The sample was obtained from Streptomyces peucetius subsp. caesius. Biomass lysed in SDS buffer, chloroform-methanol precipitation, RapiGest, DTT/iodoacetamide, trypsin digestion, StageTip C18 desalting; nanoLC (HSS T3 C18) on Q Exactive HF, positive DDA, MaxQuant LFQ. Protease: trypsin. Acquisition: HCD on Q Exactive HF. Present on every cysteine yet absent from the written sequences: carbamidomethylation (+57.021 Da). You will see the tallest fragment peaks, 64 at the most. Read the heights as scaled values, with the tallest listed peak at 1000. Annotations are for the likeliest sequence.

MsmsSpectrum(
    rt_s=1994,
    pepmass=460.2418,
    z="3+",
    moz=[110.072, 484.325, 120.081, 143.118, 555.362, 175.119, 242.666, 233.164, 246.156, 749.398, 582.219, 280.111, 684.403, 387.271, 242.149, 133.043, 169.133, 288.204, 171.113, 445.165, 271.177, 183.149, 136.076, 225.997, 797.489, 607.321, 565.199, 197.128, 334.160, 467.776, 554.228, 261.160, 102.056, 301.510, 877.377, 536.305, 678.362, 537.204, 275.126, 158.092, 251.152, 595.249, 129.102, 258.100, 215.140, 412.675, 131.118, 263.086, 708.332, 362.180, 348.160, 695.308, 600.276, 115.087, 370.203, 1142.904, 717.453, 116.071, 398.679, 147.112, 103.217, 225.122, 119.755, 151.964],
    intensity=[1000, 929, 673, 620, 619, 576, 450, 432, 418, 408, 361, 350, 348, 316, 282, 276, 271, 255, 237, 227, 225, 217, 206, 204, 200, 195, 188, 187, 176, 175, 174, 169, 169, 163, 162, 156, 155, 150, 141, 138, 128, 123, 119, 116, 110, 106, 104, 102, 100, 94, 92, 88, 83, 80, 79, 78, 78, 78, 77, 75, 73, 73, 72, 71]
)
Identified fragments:
- y1 +R, 175.119
- y2 +L, 288.204
- y3 +V, 387.271
- y4 +P, 484.325
- y4++, 242.666
- y5 +A, 555.362
- y6 +E, 684.403
- y7 +L, 797.489
- y8++ +H, 467.776
- y9++ +H, 536.305
- b3 +CFH, 445.165
- b4 +H, 582.219
- b5 +L, 695.308
- b5++, 348.160
- b6++ +E, 412.675
- y1-NH3, 158.092
- y2-NH3, 271.177
- b7-H2O, 877.377
- a1, 133.043
- a2, 280.111
- a4, 554.228
- PV-CO internal, 169.133
- PV internal, 197.128
- HL internal, 251.152
- HH internal, 275.126
- immonium E, 102.056
- immonium H, 110.072
- immonium F, 120.081
Ranking:
1. CFHHLEAPVLR [firm, 99%]
Mods: only the fixed ones | Molecular formula: C62H95N19O15S | Precursor error: +4.3 ppm | Explained intensity: 59% | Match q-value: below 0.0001 | Protein match: 3-methyl-2-oxobutanoate dehydrogenase (2-methylpropanoyl-transferring) (OGH68_18885, A0ABY6I8L4) | Protein positions: 287-297 | Species: Streptomyces peucetius | Neutral mass: 1377.704 Da | Order taken from the database: C1-F2